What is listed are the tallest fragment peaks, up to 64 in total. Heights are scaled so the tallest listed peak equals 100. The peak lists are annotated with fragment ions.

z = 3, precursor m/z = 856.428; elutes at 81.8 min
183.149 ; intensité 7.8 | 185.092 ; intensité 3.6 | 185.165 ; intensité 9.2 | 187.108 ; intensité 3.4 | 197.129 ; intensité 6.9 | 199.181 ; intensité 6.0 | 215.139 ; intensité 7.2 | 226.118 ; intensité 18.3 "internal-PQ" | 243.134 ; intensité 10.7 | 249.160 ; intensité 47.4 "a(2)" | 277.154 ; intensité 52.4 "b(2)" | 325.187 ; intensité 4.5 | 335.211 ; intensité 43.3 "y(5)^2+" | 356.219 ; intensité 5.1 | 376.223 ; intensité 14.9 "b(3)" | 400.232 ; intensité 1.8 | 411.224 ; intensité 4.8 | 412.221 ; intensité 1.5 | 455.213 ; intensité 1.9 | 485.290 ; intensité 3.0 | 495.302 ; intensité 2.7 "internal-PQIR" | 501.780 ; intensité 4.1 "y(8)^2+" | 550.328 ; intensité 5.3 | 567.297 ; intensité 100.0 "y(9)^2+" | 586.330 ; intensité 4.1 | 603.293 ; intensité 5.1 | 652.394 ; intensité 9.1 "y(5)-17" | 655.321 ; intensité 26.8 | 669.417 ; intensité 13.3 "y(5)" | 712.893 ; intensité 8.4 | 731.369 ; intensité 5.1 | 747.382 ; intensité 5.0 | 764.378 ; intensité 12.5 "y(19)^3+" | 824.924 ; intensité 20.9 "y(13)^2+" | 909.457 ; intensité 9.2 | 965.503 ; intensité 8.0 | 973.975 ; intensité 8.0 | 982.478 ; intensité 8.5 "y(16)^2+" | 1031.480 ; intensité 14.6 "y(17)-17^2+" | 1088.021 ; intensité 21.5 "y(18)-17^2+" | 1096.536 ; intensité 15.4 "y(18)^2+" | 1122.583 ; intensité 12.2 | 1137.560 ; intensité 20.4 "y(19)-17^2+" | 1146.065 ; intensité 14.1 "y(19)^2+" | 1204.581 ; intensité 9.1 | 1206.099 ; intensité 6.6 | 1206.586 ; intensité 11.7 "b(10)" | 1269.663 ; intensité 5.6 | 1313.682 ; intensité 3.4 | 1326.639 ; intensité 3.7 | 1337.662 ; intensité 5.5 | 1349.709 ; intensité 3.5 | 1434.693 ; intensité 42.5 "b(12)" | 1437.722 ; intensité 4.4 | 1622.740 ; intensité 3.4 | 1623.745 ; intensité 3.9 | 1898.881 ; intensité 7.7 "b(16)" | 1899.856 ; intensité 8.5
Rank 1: YLVLDEADRMLDMGFEPQIRR
Probability correct: 0.90
Alternatives: none close
Mods: none
Elemental formula: C112H179N31O34S2
Monoisotopic mass: 2566.2672 Da
Share of listed intensity explained: 68%
Bond coverage: 8 of 20
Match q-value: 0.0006
Order taken from the database: Y1-L2, L4-D5, E6-D8, R9-M10, L11-D12, G14-E16, P17-R21

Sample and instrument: The origin of the sample is Mus musculus. Recorded for this sample: material: nuclear extract; extract: GFP-trap immunoprecipitate. Protease for the digest: trypsin. Peptides were fragmented with HCD and the spectra were recorded on Q Exactive HF-X.